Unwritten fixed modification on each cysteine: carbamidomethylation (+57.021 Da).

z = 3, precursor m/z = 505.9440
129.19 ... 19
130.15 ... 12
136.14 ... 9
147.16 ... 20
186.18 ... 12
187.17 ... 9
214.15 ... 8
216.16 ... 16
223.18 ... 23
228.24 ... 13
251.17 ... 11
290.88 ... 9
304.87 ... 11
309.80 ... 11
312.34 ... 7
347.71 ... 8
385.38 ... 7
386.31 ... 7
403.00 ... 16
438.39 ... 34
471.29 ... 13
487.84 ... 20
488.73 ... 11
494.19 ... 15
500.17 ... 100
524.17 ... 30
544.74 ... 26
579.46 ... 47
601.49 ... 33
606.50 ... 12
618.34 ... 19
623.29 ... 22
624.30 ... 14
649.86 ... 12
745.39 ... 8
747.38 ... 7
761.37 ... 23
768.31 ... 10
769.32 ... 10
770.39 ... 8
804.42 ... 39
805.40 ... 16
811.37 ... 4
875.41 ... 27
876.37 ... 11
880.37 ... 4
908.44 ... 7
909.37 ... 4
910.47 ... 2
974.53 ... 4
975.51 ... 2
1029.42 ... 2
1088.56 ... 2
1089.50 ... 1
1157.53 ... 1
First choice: QSVLNVAGETGGKQK
Certainty: high, 99%
Bond coverage: 9 of 14
Source protein: Sodium-dependent neutral amino acid transporter SLC6A17 (Slc6a17, Q8BJI1)
Protein positions: 35-49
Organism: Mus musculus
Order taken from the database: Q1-S2, T10-Q14
Ions assigned:
129.19 ... 19 (y(1)-H2O+ or y(2)-H2O++)
130.15 ... 12 (unknown)
136.14 ... 9 (unknown)
147.16 ... 20 (y(1)+)
186.18 ... 12 (unknown)
187.17 ... 9 (unknown)
214.15 ... 8 (unknown)
216.16 ... 16 (b(2)+)
223.18 ... 23 (unknown)
228.24 ... 13 (unknown)
251.17 ... 11 (unknown)
290.88 ... 9 (unknown)
304.87 ... 11 (unknown)
309.80 ... 11 (y(6)++)
312.34 ... 7 (unknown)
347.71 ... 8 (b(7)-H2O++)
385.38 ... 7 (unknown)
386.31 ... 7 (unknown)
403.00 ... 16 (y(8)++)
438.39 ... 34 (y(9)++)
471.29 ... 13 (unknown)
487.84 ... 20 (y(10)++)
488.73 ... 11 (unknown)
494.19 ... 15 (unknown)
500.17 ... 100 (unknown)
524.17 ... 30 (unknown)
544.74 ... 26 (y(11)++)
579.46 ... 47 (unknown)
601.49 ... 33 (y(12)++)
606.50 ... 12 (unknown)
618.34 ... 19 (y(6)+)
623.29 ... 22 (b(6)-H2O+)
624.30 ... 14 (unknown)
649.86 ... 12 (unknown)
745.39 ... 8 (unknown)
747.38 ... 7 (y(7)+)
761.37 ... 23 (unknown)
768.31 ... 10 (unknown)
769.32 ... 10 (unknown)
770.39 ... 8 (unknown)
804.42 ... 39 (y(8)+)
805.40 ... 16 (y(8)+ isotope)
811.37 ... 4 (unknown)
875.41 ... 27 (y(9)+)
876.37 ... 11 (y(9)+ isotope)
880.37 ... 4 (b(9)-H2O+)
908.44 ... 7 (unknown)
909.37 ... 4 (unknown)
910.47 ... 2 (unknown)
974.53 ... 4 (y(10)+)
975.51 ... 2 (y(10)+ isotope)
1029.42 ... 2 (unknown)
1088.56 ... 2 (y(11)+)
1089.50 ... 1 (y(11)+ isotope)
1157.53 ... 1 (unknown)

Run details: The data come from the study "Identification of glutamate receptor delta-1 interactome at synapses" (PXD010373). Organism: Mus musculus. Digestion was done with trypsin. The mass spectrometer used was Orbitrap Fusion Lumos, with HCD as the fragmentation method. Expect fragment mass errors of up to 0.5 m/z.